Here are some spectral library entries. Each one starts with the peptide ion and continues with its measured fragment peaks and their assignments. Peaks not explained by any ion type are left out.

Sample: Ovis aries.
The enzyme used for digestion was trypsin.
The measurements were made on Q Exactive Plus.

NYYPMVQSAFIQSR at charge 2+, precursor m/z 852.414
BEGIN PEAKS
peak 120.081 I=15 = Imm-F
peak 136.076 I=44 = Imm-Y
peak 175.119 I=12 = y1
peak 201.106 I=9 = internal PM-CO
peak 229.100 I=16 = internal PM
peak 233.129 I=5 = internal YP-CO
peak 250.118 I=49 = a2
peak 261.122 I=7 = internal YP
peak 278.113 I=22 = b2
peak 328.168 I=7 = internal PMV
peak 423.167 I=6 = b3-H2O
peak 441.176 I=26 = b3
peak 456.227 I=5 = internal PMVQ
peak 650.362 I=9 = y5
peak 721.402 I=9 = y6
peak 808.429 I=22 = y7
peak 919.467 I=7 = y8-NH3
peak 936.488 I=33 = y8
peak 1035.563 I=23 = y9
peak 1166.601 I=12 = y10
peak 1263.652 I=100 = y11
peak 1426.712 I=8 = y12
END PEAKS
Confidence in the match: 99%